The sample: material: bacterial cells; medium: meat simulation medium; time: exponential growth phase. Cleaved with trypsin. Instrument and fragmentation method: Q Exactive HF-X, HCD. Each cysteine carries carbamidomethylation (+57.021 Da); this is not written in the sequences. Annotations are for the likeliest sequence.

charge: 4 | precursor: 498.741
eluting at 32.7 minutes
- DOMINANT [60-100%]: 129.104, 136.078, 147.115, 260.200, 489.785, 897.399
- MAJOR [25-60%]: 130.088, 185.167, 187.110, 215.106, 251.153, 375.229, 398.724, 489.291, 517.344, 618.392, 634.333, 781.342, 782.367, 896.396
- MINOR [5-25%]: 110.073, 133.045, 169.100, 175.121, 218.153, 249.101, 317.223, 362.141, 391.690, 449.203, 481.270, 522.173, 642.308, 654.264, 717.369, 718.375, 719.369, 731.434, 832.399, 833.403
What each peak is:
Imm-H: 110.073
y1-NH3: 130.088
Imm-C(cam): 133.045
Imm-Y: 136.078
y1: 147.115
b2: 251.153
y5: 654.264
Peptide: IHLYSKPNCPQCDMTK, probability 0.60